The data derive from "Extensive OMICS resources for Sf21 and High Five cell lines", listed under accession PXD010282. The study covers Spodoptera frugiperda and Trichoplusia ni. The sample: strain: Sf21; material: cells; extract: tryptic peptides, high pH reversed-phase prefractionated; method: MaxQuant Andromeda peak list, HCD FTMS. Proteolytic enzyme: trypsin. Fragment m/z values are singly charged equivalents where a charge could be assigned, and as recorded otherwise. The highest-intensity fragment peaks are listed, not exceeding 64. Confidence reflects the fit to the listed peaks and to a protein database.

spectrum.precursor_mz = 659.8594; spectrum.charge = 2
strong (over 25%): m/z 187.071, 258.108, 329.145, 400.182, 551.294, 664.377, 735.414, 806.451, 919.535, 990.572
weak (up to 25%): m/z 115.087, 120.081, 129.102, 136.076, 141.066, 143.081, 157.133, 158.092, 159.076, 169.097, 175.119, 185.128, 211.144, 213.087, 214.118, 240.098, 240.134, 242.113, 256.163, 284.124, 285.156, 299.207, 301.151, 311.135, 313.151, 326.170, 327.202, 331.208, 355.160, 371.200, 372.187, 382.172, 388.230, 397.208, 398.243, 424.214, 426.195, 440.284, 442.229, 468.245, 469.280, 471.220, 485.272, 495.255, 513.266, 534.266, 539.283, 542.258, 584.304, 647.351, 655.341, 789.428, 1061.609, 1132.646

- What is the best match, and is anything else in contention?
  DAAAALAALYGGVR
Estimated confidence: very strong
Could also be: none close

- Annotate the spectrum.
  - y1, 175.119
- y3, 331.208
- y4, 388.230
- y5, 551.294
- y6, 664.377
- y7, 735.414
- y8, 806.451
- y9, 919.535
- y10, 990.572
- y11, 1061.609
- y12, 1132.646
- b2, 187.071
- b3, 258.108
- b4, 329.145
- b5, 400.182
- b6, 513.266
- b7, 584.304
- b8, 655.341
- y1-NH3, 158.092
- y4-NH3, 371.200
- y5-NH3, 534.266
- y6-NH3, 647.351
- y8-NH3, 789.428
- b3-H2O, 240.098
- b4-H2O, 311.135
- b5-H2O, 382.172
- b6-H2O, 495.255
- a2, 159.076
- a4, 301.151
- a5, 372.187
- a6, 485.272
- int(AA-CO), 115.087
- int(AA), 143.081
- int(AL-CO), 157.133
- int(AL), 185.128
- int(AAA), 214.118
- int(AAL), 256.163
- int(AAAA), 285.156
- int(AAAL), 327.202
- imm. Y, 136.076

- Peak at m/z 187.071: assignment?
  m/z 187.071, ion b2, the first 2 residues (DA), charge 1+.

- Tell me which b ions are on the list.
  b2, b3, b4, b5, b6, b7 and b8.